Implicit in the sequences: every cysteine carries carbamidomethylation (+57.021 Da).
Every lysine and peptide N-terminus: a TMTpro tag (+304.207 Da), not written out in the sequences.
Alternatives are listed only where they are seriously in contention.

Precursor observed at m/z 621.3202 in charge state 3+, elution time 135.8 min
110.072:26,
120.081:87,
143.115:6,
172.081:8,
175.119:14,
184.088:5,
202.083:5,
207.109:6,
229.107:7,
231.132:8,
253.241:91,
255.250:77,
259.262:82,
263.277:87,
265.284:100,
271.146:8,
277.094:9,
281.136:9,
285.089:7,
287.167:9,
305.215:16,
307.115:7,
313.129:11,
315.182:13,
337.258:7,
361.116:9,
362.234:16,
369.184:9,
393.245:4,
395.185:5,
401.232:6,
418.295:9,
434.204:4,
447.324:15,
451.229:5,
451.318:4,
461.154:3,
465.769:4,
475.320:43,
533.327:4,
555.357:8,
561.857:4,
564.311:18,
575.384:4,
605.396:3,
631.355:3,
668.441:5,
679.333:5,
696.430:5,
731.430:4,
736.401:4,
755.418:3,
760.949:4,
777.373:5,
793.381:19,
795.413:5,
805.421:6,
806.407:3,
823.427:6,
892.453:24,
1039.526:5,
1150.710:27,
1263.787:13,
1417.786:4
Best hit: GIM[+15.9949]NSFVNDIFER
Conf.: confident, 99%
Chemical formula: C76[13C]7H129N19[15N]2O25S; Precursor mass error: +1.2 ppm; Intensity explained: 28%; Backbone bonds with an ion: 10 of 12; Observed mass: 1860.939 Da; Residues whose order the peaks leave open: M3-N4, F11-E12
Fragment assignments: 175.119 (y1) | 451.229 (y3) | 564.311 (y4) | 679.333 (y5) | 793.381 (y6) | 892.453 (y7) | 1039.526 (y8) | 362.234 (b1) | 475.320 (b2) | 736.401 (b4) | 823.427 (b5) | 434.204 (y3-NH3) | 805.421 (b5-H2O) | 806.407 (b5-NH3) | 447.324 (a2) | 120.081 (imm. F) | 305.215 (tag ion)

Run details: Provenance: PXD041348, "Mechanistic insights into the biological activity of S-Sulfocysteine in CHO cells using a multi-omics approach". Biological source: Cricetulus griseus. Sample details: run type: fraction series; strain: CHO-K1 GS; material: cells; extract: tryptic peptides, high pH reversed-phase fraction; fraction: fraction 3. Protease used: trypsin. The instrument was timsTOF Pro.